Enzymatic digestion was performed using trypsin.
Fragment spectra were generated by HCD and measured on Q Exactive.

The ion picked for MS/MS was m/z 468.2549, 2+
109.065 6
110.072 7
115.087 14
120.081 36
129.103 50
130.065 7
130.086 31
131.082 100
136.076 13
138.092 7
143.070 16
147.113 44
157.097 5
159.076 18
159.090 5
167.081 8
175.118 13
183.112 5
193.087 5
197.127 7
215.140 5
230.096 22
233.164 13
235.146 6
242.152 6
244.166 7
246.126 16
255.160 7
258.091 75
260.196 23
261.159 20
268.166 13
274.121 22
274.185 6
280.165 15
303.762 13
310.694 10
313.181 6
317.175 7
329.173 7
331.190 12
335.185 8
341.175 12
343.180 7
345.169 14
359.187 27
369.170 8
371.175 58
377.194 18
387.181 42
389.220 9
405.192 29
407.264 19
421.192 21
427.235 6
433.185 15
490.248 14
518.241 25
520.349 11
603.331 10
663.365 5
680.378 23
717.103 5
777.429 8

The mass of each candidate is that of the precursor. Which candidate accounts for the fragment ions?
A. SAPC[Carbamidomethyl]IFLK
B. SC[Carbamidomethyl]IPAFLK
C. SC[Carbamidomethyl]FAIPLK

Selected: A, SAPC[Carbamidomethyl]IFLK.

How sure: 0.99
Assignments: 147.113 -> y1 | 260.196 -> y2 | 407.264 -> y3 | 520.349 -> y4 | 680.378 -> y5 | 777.429 -> y6 | 389.220 -> y6++ | 159.076 -> b2 | 129.103 -> y1-H2O | 130.086 -> y1-NH3 | 131.082 -> a2 | 371.175 -> int(PC[Carbamidomethyl]I) | 421.192 -> int(C[Carbamidomethyl]IF) | 518.241 -> int(PC[Carbamidomethyl]IF) | 120.081 -> Imm-F